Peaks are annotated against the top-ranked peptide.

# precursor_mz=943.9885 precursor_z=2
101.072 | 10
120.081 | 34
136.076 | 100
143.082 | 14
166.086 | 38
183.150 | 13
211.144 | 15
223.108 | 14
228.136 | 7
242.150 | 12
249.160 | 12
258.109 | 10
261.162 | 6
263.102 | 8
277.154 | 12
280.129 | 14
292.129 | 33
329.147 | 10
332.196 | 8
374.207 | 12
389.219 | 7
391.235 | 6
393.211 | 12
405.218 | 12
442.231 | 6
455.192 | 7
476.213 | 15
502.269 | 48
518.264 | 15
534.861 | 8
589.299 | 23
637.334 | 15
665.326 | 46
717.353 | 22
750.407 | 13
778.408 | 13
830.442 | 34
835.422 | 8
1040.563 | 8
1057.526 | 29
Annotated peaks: y1 = 166.09; y2 = 223.11; y3 = 280.13; y4 = 393.21; y9 = 1057.53; b2 = 143.08; b4 = 329.15; b5 = 476.21; b6 = 589.30; b7 = 717.35; b8 = 830.44; b10 = 1040.56; internal IP-CO = 183.15; internal IP = 211.14; internal LGG = 228.14; internal LQ = 242.15; internal LY-CO = 249.16; internal AAD = 258.11; internal FL = 261.16; internal DF = 263.10; internal LY = 277.15; internal YQ = 292.13; internal PLY = 374.21; internal FLQ = 389.22; internal YQY = 455.19; internal PLYQ = 502.27; internal PLYQY = 665.33; internal PLYQYL = 778.41; imm(Q) = 101.07; imm(F) = 120.08; imm(Y) = 136.08
Best candidate: AAADFLQIPLYQYLGGF
Certainty: almost certain, 99%
Close rivals: none
Mods: none; Molecular formula: C92H131N19O24; Intensity explained: 88%; Cleavages seen: 11 of 16; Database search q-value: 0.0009; Protein match: Enolase (eno, P37869); Location: 121-137; Organism: Bacillus subtilis; Termini: one end was not made by the enzyme; Order taken from the database: A3-D4, P9-L10, Y11-Y13

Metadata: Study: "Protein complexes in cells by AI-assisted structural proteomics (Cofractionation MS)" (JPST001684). Sample species: Bacillus subtilis subsp. subtilis str. 168. Sample details: strain: 168. Digestion: trypsin. Which instrument? Q Exactive.